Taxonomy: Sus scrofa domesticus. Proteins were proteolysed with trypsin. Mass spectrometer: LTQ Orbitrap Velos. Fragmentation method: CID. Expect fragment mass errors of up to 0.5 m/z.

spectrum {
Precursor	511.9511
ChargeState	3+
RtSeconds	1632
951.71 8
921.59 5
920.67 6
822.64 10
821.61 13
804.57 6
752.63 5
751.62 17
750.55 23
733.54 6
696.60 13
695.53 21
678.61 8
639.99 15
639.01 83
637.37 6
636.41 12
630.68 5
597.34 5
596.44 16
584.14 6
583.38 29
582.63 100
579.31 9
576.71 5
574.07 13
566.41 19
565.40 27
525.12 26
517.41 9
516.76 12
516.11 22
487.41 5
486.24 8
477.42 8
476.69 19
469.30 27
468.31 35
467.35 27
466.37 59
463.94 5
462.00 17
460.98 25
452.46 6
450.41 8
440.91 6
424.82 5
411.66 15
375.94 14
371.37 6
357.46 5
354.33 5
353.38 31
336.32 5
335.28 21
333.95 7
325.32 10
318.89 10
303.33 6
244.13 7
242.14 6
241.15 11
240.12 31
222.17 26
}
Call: EKLN(deam)QVANAVYKR
P(correct): 0.75
Could also be: EKLNQ(deam)VANAVYKR, probability 0.20
Positional isomers that this scan does not fully resolve.
Observed mass: 1532.831 Da
Fragment annotation under the best match:
mz,ion
303.33,y2
466.37,y3
565.40,y4
636.41,y5
318.89,y5^2
750.55,y6
375.94,y6^2
821.61,y7
411.66,y7^2
920.67,y8
460.98,y8^2
525.12,y9^2
582.63,y10^2
639.01,y11^2
371.37,b3
486.24,b4
357.46,b6^2
240.12,b2-18
353.38,b3-18
468.31,b4-18
596.44,b5-18
637.37,y5 iso1
921.59,y8 iso1